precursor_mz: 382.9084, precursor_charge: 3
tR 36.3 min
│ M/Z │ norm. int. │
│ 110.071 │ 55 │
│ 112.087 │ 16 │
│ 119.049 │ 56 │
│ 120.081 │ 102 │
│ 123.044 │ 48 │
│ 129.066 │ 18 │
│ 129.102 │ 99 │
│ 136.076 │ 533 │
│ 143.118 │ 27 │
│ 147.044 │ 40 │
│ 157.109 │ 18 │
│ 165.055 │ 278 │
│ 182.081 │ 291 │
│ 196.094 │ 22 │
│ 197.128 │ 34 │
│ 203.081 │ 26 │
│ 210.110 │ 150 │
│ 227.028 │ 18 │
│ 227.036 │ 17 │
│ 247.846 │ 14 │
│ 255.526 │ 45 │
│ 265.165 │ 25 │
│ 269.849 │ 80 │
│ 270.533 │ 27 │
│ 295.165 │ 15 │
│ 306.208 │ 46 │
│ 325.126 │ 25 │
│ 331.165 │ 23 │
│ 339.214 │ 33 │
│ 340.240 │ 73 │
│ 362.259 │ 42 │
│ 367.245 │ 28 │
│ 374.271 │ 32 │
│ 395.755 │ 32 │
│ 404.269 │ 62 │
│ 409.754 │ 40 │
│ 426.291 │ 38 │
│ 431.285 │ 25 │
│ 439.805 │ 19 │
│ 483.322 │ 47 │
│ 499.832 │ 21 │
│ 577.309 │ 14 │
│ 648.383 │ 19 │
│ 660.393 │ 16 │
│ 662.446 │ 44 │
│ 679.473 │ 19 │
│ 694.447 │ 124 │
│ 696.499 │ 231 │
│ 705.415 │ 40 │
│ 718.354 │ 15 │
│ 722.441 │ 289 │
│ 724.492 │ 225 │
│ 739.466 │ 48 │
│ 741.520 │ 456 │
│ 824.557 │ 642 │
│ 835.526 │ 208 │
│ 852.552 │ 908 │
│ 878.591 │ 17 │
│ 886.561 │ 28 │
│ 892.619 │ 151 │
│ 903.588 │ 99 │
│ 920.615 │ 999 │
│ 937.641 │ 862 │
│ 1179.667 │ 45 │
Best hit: RIRKGLQLY
Probability: 99%
Mods: none
Calculated mass: 1145.7033 Da
Mass error: +0.1 ppm
Explained intensity: 39%
Precursor neutral mass: 1145.703 Da
Order not fixed by the main ion series: R1-R3, K4-G5
Assigned peaks: 852.55 b7; 824.56 a7; 136.08 imm(Y); 182.08 y1; 696.50 a6; 724.49 b6; 835.53 b7-NH3; 483.32 b8++; 306.21 b5++; 426.29 b3; 112.09 imm(R-NH3); 295.17 y2

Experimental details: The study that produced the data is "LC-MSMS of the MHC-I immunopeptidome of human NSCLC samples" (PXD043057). Sample source (organism): Homo sapiens. No protease was used to prepare these peptides. Note that the instrument was orbitrap.